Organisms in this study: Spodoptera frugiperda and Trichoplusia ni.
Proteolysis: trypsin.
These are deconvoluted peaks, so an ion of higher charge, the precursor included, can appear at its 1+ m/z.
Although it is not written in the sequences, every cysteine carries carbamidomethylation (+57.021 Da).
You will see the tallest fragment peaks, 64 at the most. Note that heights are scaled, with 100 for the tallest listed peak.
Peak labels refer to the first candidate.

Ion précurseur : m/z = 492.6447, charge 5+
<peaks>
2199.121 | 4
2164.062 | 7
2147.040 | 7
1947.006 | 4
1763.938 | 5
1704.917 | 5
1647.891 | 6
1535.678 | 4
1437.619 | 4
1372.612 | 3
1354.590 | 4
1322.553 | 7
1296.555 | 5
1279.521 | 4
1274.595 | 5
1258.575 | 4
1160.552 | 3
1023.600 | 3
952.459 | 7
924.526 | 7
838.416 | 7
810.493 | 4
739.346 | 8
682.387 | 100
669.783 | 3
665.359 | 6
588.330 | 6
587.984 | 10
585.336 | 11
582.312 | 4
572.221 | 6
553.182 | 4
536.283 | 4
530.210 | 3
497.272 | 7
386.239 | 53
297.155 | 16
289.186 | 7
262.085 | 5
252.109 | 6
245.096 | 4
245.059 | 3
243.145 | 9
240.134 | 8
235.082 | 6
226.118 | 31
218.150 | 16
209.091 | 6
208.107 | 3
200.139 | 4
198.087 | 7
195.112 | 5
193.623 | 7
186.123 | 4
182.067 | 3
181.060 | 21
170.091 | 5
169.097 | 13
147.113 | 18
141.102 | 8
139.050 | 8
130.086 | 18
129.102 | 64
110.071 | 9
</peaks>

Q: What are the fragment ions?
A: 682.387 = y7, 129.102 = y1-H2O, 386.239 = y4, 226.118 = internal QP, 130.086 = y1-NH3, 147.113 = y1, 218.150 = y2, 297.155 = internal PAQ, 169.097 = internal PA, 585.336 = y6, 587.984 = y17³⁺, 110.071 = immonium H, 243.145 = internal NK, 240.134 = internal PAA, 141.102 = internal PA-CO, 193.623 = y4²⁺, 497.272 = y5-NH3, 198.087 = b2-CH4SO, 289.186 = y3, 924.526 = y9, 1647.891 = y15, 665.359 = y7-NH3, 252.109 = internal NH, 1704.917 = y16, 262.085 = b2, 553.182 = b5-NH3, 536.283 = internal PAQPAA, 1947.006 = y19, 200.139 = y2-H2O, 1535.678 = b14, 1023.600 = y10, 1372.612 = b13-CH4SO, 245.059 = b2-NH3

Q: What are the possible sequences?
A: NM[Oxidation]NHGQGGQRPNEVNKPAQPAAK - 99%

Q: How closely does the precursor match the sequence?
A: The computed m/z is 492.6450; the error is therefore -0.5 ppm.

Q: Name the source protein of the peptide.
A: Hrp65 protein (LOC118265462, A0A9R0CYV3, Spodoptera frugiperda), residues 48 to 70; it is shared, with other genes numbering 1.

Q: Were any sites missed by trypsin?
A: None present.

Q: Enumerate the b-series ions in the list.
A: b2 and b14.